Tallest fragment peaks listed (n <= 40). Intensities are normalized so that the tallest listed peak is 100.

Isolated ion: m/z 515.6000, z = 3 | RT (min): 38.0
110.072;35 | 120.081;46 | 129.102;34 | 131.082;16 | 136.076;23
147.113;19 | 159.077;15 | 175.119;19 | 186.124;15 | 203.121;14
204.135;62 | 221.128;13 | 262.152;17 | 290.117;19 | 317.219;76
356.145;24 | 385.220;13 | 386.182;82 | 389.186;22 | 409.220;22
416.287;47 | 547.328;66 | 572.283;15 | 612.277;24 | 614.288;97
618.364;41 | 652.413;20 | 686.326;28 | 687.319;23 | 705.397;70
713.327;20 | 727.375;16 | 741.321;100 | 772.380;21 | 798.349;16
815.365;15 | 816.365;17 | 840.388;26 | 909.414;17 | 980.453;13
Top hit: TFHPEEVSAMVLGK
Conf.: 0.99
Mods: none; Formula: C69H109N17O21S; Error: +5.0 ppm; Bond coverage: 10 of 13; Protein match: Heat shock protein HSP70 (TGGT1_273760, A0A125YP12); Measured neutral mass: 1543.778 Da
Assigned peaks:
110.072  imm(H)
120.081  imm(F)
129.102  y_1-H2O
131.082  int SA-CO
147.113  y_1
159.077  int SA
186.124  y_2-H2O
204.135  y_2
221.128  a_2
290.117  int SAM
317.219  y_3
356.145  int PEE
386.182  b_3
389.186  int VSAM
416.287  y_4
547.328  y_5
612.277  b_5
618.364  y_6
705.397  y_7
713.327  a_6
741.321  b_6
840.388  b_7
909.414  b_8-H2O
980.453  b_9-H2O

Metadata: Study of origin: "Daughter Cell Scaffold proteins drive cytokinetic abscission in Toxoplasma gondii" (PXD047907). Taxonomy: Toxoplasma gondii GT1. Protein cleavage by trypsin. The instrument in this experiment was Q Exactive.